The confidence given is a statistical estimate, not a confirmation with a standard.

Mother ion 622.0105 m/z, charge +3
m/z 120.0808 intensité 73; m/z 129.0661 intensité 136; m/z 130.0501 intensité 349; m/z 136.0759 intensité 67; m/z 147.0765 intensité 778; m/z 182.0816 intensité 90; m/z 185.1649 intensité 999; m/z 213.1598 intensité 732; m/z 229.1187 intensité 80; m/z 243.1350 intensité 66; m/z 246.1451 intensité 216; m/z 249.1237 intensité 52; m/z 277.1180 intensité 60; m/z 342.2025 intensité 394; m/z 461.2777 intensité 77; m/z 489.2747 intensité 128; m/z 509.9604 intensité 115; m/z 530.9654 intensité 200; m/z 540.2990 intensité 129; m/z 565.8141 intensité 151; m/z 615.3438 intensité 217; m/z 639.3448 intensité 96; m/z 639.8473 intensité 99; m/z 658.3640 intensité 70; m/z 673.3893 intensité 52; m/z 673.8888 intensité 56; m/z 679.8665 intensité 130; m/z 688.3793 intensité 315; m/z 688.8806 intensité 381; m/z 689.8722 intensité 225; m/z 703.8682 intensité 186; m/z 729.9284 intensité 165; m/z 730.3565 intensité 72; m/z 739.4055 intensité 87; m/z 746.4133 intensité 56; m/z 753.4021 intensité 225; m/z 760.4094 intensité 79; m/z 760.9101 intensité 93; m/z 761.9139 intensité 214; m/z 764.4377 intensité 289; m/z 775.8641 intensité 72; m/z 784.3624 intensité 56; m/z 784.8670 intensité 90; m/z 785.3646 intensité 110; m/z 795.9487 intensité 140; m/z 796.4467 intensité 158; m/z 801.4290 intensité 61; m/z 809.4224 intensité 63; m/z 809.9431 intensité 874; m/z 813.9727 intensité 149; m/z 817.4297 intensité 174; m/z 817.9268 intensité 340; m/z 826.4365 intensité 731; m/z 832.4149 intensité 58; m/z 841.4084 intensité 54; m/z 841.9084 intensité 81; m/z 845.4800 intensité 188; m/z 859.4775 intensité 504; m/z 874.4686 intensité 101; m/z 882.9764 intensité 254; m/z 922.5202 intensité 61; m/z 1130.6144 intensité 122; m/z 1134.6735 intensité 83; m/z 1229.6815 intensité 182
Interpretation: VLEFPLLKGHPNLC[+57.0215]VQ
Estimated confidence: near certain
Next best: -
Monoisotopic mass: 1863.0077 Da
Mass error: +1.1 ppm
Matched intensity: 71%
Annotation:
immonium F 120.08
y1-H2O 129.07
y1-NH3 130.05
y1 147.08
a2 185.16
b2 213.16
y2-NH3 229.12
int. LE 243.14
y2 246.15
int. EF-CO 249.12
int. EF 277.12
b3 342.20
a4 461.28
b4 489.27
y11^2+ 639.85
b12^2+ 673.39
b12^2+ isotope 673.89
y12-NH3^2+ 679.87
y12^2+ 688.38
y12^2+ isotope 688.88
b13^2+ 729.93
y6 730.36
y13-NH3^2+ 753.40
y13^2+ 761.91
b14-NH3^2+ 801.43
b14^2+ 809.94
y14-H2O^2+ 817.43
y14-NH3^2+ 817.93
y14^2+ 826.44
b15^2+ 859.48
y15-NH3^2+ 874.47
y15^2+ 882.98
b10 1134.67

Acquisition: Ions fragmented via HCD. No biological sample was used; the peptides were synthesised.